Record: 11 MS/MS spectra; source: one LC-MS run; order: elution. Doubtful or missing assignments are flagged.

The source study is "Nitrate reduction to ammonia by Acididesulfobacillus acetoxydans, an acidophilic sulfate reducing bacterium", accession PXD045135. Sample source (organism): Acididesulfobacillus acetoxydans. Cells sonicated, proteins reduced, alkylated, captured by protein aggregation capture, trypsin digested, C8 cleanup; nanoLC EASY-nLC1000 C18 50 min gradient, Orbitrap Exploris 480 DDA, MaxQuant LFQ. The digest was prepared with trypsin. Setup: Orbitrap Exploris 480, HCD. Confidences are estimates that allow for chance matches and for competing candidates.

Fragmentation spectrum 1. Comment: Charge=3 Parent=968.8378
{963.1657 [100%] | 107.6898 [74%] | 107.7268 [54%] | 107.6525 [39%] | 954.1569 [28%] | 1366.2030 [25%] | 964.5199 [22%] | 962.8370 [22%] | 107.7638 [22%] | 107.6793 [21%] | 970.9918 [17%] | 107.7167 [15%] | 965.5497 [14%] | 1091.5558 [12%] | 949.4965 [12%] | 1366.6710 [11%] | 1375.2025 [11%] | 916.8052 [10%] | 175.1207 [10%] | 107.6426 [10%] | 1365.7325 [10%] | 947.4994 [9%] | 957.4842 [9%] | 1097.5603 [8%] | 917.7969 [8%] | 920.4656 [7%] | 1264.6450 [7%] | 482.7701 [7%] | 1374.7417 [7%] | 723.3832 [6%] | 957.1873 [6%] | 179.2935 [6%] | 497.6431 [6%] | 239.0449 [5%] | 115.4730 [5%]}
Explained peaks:
  175.12 y1
  964.52 y9
  482.77 y9++
  1091.56 y22++
  916.81 y28+++
  723.38 b7
  1264.65 b13
  920.47 b19++
  970.99 b20++
  947.50 y9-NH3
  1366.20 y28-NH3++
  962.84 p-H2O+++
  963.17 p-NH3+++
Rank 1: RAPTPAESQSAPAPAAAQHTPAPAARPER
Confidence in the match: 0.60
Other contenders: none of these, 0.40

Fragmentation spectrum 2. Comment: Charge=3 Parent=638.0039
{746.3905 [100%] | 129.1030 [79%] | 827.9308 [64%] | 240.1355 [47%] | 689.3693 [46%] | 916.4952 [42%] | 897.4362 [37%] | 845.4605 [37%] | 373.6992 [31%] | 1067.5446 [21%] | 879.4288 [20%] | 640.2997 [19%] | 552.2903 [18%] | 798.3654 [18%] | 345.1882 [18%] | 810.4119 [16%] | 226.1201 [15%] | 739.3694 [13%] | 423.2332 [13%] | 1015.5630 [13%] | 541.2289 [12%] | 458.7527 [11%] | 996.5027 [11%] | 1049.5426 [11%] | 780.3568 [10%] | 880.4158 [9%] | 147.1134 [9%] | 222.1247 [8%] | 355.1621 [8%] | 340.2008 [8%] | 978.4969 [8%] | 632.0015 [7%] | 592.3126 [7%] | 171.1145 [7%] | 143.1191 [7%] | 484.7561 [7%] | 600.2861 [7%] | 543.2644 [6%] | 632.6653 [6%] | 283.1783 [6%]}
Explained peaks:
  147.11 y1
  592.31 y5
  689.37 y6
  345.19 y6++
  746.39 y7
  373.70 y7++
  845.46 y8
  423.23 y8++
  916.50 y9
  458.75 y9++
  1015.56 y10
  827.93 y16++
  552.29 y16+++
  798.37 b7
  897.44 b8
  996.50 b9
  1067.54 b10
  129.10 y1-H2O
  240.14 b2-H2O
  780.36 b7-H2O
  879.43 b8-H2O
  880.42 b8-NH3
  978.50 b9-H2O
  810.41 b16-NH3++
  632.00 p-H2O+++
  143.12 int(VA-CO)
  171.11 int(VA)
  226.12 int(PQ)
  283.18 int(PGK)
  340.20 int(GPGK)
  355.16 int(PQE)
  541.23 int(PQEGE)
  543.26 int(PGKME)
  640.30 int(PQEGEV)
Rank 1: EKPQEGEVVAVGPGKMEK
Confidence in the match: 0.99
Other contenders: none close
Error: +6.6 ppm
Intensity explained: 94%

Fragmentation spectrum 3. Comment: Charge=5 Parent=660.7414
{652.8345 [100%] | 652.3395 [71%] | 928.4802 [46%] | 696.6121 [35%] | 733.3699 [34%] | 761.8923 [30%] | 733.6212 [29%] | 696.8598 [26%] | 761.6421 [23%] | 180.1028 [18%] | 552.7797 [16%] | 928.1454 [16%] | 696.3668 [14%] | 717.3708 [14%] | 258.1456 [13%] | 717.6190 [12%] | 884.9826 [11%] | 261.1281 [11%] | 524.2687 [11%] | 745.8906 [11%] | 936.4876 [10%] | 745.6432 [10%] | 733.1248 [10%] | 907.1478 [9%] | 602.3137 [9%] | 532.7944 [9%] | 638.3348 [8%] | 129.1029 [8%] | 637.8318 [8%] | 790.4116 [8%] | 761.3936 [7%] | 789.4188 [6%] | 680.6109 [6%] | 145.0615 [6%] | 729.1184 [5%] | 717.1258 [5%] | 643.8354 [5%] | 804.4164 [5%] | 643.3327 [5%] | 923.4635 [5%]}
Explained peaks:
  524.27 y9++
  552.78 y10++
  602.31 y11++
  637.83 y12++
  928.15 y26+++
  643.33 y30^5
  145.06 b2
  258.15 b3
  638.33 y12++ isotope
  928.48 y26+++ isotope
Rank 1: SGIIM[Oxidation]PDTAKEKPQEGEVVAVGPGKM[Oxidation]EKGER
Confidence in the match: 0.60
Other contenders: none of these, 0.40

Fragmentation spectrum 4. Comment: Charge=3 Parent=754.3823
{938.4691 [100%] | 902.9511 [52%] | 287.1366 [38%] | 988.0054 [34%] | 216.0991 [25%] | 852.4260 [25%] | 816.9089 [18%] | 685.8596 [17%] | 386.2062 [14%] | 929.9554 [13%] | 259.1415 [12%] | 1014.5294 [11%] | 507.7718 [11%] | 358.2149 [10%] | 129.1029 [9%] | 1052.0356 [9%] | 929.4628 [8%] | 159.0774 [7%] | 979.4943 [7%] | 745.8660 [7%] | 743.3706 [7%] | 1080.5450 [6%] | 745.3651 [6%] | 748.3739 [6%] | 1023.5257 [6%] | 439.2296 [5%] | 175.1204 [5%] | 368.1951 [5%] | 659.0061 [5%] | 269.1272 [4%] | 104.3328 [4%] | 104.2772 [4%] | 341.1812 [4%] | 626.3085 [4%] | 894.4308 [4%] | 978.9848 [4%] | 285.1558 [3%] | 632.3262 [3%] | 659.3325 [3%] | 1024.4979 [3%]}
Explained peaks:
  175.12 y1
  507.77 y8++
  685.86 y11++
  743.37 y12++
  816.91 y13++
  852.43 y14++
  902.95 y15++
  938.47 y16++
  988.01 y17++
  1023.53 y18++
  1052.04 y19++
  1080.55 y20++
  159.08 b2
  216.10 b3
  287.14 b4
  386.21 b5
  979.49 b19++
  894.43 y15-NH3++
  929.46 y16-H2O++
  929.96 y16-NH3++
  269.13 b4-H2O
  368.20 b5-H2O
  439.23 b6-H2O
  259.14 a4
  748.37 p-H2O+++
  285.16 int(GGAV)
Rank 1: TGGAVATAFDQIDKAPEERER
Confidence in the match: 0.99
Other contenders: none close
Error: +7.4 ppm
Intensity explained: 85%

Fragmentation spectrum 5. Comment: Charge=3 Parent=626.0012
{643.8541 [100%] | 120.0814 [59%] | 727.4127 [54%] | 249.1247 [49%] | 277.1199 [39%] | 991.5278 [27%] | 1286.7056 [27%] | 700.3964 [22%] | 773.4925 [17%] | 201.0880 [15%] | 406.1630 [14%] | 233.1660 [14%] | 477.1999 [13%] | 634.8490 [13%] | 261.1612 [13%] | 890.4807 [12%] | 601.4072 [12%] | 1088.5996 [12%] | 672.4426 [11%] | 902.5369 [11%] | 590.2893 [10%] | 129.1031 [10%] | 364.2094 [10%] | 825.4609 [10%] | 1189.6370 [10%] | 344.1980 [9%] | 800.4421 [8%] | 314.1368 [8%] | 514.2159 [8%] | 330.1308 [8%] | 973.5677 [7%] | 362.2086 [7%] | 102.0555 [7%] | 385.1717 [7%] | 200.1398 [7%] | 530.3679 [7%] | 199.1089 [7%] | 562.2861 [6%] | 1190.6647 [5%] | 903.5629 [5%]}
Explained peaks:
  530.37 y5
  601.41 y6
  672.44 y7
  773.49 y8
  902.54 y9
  973.57 y10
  1088.60 y11
  1189.64 y12
  1286.71 y13
  643.85 y13++
  700.40 y14++
  800.44 y16++
  277.12 b2
  406.16 b3
  477.20 b4
  590.29 b5
  129.10 y1-H2O
  634.85 y13-H2O++
  249.12 a2
  562.29 a5
  199.11 int(PT)
  201.09 int(EA)
  314.14 int(PTD)
  330.13 int(EEA)
  385.17 int(PTDA)
  514.22 int(PTDAE)
  102.06 imm E
  120.08 imm F
Rank 1: FEEALPTDAETAAAALKK
Confidence in the match: 0.99
Other contenders: none close
Error: +10.2 ppm
Intensity explained: 75%
Likely co-fragmented peptide: IFTYPVADAVR [z=2] - b2 261.16, b3 362.21, y7 727.41, y8 890.48, y9 991.53

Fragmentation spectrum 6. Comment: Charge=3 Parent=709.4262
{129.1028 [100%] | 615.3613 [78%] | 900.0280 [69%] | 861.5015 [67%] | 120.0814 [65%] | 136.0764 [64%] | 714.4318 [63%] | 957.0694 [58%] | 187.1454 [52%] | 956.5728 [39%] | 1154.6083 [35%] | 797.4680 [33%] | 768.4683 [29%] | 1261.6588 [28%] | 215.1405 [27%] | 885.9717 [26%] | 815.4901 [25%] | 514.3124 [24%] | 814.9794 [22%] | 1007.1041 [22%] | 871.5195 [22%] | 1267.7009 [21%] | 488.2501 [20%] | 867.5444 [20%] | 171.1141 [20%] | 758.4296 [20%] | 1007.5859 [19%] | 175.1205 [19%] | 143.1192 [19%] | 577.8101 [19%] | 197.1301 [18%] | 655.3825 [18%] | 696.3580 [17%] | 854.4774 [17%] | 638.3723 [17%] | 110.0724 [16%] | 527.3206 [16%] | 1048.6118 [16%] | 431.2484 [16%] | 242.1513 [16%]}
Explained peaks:
  758.43 y13++
  814.98 y14++
  871.52 y15++
  900.03 y16++
  956.57 y17++
  1007.10 y18++
  215.14 b2
  129.10 y1-H2O
  197.13 b2-H2O
  187.15 a2
  957.07 y17++ isotope
Rank 1: LTLGLIQSKLKESNLNNIK
Confidence in the match: 0.90
Other contenders: none close
Error: +4.6 ppm
Intensity explained: 35%
Likely co-fragmented peptide: LGDKIQLVGDDLFVTNPKR [z=3] - b2 171.11, y1 175.12, y4 514.31, b5 527.32, y5 615.36, b6 655.38, y6 714.43, b7 768.47, y7 861.50, b11 1154.61, y11 1261.66, b12 1267.70

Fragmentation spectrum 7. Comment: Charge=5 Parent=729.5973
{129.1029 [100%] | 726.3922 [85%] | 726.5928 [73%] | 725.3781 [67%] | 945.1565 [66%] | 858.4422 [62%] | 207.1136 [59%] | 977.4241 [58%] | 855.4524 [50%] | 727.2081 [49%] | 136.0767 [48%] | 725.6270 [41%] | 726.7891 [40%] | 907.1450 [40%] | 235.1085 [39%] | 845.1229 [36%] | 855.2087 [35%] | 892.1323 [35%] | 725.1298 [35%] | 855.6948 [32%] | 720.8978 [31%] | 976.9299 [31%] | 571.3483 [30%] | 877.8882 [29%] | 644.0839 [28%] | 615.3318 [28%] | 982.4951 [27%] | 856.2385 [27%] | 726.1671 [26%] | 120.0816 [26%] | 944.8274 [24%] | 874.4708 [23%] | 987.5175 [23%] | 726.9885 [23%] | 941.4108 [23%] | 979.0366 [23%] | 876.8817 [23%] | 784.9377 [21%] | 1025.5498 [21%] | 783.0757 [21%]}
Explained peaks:
  615.33 y16+++
  944.83 y24+++
  987.52 y25+++
  571.35 b5
  720.90 b13-H2O++
  120.08 imm F
  945.16 y24+++ isotope
Rank 1: KVLTEIQNGEFAKRWLLENQVNRPAFNAMAR
Confidence in the match: 0.60
Other contenders: none of these, 0.40

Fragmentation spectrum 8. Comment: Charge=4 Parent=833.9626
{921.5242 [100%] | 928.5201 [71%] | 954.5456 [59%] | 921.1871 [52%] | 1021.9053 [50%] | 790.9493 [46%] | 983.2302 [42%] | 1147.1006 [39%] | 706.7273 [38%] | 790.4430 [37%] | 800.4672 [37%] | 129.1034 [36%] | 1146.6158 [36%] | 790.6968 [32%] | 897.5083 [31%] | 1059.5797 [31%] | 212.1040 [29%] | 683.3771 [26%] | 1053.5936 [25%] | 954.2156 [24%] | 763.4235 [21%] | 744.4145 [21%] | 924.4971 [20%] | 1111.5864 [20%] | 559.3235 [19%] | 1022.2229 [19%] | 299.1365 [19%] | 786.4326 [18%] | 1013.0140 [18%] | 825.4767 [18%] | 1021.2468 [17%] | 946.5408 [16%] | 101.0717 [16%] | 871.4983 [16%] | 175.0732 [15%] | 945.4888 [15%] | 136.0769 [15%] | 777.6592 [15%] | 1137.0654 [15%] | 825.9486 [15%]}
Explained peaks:
  559.32 y5
  800.47 y8
  871.50 y9
  928.52 y10
  897.51 y28+++
  921.19 y29+++
  954.22 y30+++
  983.23 y31+++
  1021.25 y32+++
  1053.59 y33+++
  790.44 y33++++
  175.07 b2
  1111.59 b13
  1146.62 b24++
  129.10 y1-H2O
  825.95 y18-NH3++
  299.14 int(SPN)
  101.07 imm Q
  790.70 y33++++ isotope
  790.95 y33++++ 2nd isotope
  921.52 y29+++ isotope
  954.55 y30+++ isotope
Rank 1: SSPNSVAGALAGVLRERGGAELQAIGAGALNQAVK
Confidence in the match: 0.90
Other contenders: none close
Error: +7.6 ppm
Intensity explained: 64%

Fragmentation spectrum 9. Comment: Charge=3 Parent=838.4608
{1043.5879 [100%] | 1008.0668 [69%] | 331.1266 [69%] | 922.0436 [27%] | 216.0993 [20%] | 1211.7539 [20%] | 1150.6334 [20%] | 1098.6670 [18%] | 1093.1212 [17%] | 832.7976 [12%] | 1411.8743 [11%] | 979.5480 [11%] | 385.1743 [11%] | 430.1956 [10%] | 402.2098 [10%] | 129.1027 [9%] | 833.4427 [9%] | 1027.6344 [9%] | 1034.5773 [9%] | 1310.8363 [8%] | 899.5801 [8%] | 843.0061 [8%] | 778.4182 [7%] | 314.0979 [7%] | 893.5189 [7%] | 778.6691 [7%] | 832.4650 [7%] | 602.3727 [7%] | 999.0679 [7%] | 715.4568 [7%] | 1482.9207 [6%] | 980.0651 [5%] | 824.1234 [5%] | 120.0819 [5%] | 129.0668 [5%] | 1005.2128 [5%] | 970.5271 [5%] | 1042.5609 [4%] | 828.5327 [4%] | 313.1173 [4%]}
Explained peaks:
  602.37 y5
  715.46 y6
  1042.56 y20-H2O++
  832.47 p-H2O+++
  832.80 p-NH3+++
  120.08 imm F
Rank 1: RTPGFTGADLANLVNEAALLSARR
Confidence in the match: 0.60
Other contenders: none of these, 0.40
Likely co-fragmented peptide: TNDVAGDGTTTATVLAQAIIREGLK [z=3] - b2 216.10, b3 331.13, b4 430.20, y7 828.53, y10 1098.67, y11 1211.75

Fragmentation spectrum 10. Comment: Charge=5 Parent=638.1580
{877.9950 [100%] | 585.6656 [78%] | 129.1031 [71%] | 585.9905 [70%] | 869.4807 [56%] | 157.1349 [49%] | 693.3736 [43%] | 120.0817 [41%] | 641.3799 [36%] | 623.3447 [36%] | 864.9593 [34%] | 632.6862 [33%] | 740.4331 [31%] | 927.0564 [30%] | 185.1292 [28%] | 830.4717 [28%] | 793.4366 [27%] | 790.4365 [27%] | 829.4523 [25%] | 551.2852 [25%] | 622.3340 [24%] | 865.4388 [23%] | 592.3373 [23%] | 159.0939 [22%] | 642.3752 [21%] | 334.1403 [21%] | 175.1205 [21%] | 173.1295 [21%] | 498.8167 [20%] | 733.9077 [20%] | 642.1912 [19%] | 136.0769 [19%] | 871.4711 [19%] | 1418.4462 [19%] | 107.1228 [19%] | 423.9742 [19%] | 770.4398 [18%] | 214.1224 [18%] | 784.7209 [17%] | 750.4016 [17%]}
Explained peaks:
  175.12 y1
  829.45 y15++
  878.00 y16++
  585.67 y16+++
  623.34 y17+++
  641.38 b6
  740.43 b7
  869.48 b8
  750.40 b21+++
  136.08 imm Y
Rank 1: VRLTNGVEVTSYIPGIGHNLQEHSVVLVR
Confidence in the match: 0.90
Other contenders: none close
Error: +7.1 ppm
Intensity explained: 33%

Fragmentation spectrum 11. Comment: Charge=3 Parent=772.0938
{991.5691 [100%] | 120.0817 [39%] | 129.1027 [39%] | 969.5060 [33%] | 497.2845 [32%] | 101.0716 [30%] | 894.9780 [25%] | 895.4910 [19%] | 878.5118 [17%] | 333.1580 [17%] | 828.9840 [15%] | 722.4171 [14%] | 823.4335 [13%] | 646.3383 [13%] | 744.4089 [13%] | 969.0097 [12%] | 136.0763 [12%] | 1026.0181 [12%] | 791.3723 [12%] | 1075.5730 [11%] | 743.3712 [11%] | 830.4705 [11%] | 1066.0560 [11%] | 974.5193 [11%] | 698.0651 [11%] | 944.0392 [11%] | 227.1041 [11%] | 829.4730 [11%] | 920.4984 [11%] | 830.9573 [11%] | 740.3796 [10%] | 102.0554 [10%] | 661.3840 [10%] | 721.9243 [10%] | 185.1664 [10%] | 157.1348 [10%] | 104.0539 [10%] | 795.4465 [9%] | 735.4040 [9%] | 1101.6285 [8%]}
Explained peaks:
  721.92 y14++
  828.98 y16++
  878.51 y17++
  991.57 y19++
  661.38 y19+++
  333.16 b3
  101.07 imm Q
  102.06 imm E
  120.08 imm F
Rank 1: FGQPEVTLGLLAGFGGTQRLPR
Confidence in the match: 0.60
Other contenders: none of these, 0.40